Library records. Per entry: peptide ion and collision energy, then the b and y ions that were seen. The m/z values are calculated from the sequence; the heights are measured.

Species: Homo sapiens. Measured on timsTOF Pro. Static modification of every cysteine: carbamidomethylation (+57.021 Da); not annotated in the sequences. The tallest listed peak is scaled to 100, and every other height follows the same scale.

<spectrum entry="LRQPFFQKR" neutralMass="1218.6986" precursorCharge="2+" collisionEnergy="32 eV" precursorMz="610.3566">
<MZ>270.19 431.27 495.30 578.34 642.37 725.41 822.46 917.50 950.52 1045.59</MZ>
<RelativeIntensity>81 47 40 91 94 55 83 21 100 40</RelativeIntensity>
<ann>"b2" "y3" "b4" "y4" "b5" "y5" "y6" "b7" "y7" "b8"</ann>
</spectrum>

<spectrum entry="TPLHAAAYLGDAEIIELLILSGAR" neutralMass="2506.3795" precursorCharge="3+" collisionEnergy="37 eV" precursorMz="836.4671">
<MZ>390.21 503.29 655.82 825.43 946.51 1084.67 1310.64</MZ>
<RelativeIntensity>52 66 18 39 82 100 66</RelativeIntensity>
<ann>"y4" "y5" "b13 2+" "b8" "b18 2+" "y10" "b13"</ann>
</spectrum>

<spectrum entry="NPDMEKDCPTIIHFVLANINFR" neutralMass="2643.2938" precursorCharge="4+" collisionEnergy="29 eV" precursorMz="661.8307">
<MZ>322.19 436.23 587.21 615.84 651.28 663.36 734.39 776.35 779.45 827.98 830.33 847.48 946.55 955.96 991.48 1093.62 1230.67</MZ>
<RelativeIntensity>49 47 65 43 36 26 42 81 100 11 40 10 10 60 76 25 12</RelativeIntensity>
<ann>"y2" "y3" "b5" "y10 2+" "b11 2+" "y5" "y6" "b13 2+" "y13 2+" "y14 2+" "b7" "y7" "y8" "b16 2+" "b17 2+" "y9" "y10"</ann>
</spectrum>

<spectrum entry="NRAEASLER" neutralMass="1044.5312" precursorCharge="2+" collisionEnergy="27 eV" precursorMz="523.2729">
<MZ>417.25 471.23 542.27 575.31 629.30 704.36 742.38 775.39 871.43 931.50</MZ>
<RelativeIntensity>100 72 30 65 65 13 14 39 65 39</RelativeIntensity>
<ann>"y3" "b4" "b5" "y5" "b6" "y6" "b7" "y7" "b8" "y8"</ann>
</spectrum>

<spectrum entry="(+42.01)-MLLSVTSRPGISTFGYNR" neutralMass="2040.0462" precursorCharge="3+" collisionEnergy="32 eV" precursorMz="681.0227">
<MZ>400.23 452.23 634.33 656.32 677.85 687.37 728.37 777.90 821.42 877.96 1111.55</MZ>
<RelativeIntensity>50 89 96 100 87 49 60 27 88 61 22</RelativeIntensity>
<ann>"b3" "y3" "y11 2+" "y5" "y12 2+" "b6" "y13 2+" "y14 2+" "y15 2+" "y16 2+" "y10"</ann>
</spectrum>

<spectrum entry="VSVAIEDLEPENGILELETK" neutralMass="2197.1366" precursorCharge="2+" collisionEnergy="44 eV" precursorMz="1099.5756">
<MZ>286.18 377.20 470.30 490.29 714.37 732.41 902.52 956.49 1242.66 1371.70 1599.81</MZ>
<RelativeIntensity>33 52 12 100 55 59 15 41 83 39 31</RelativeIntensity>
<ann>"b3" "y3" "b5" "y4" "b7" "y6" "y8" "b9" "y11" "y12" "y14"</ann>
</spectrum>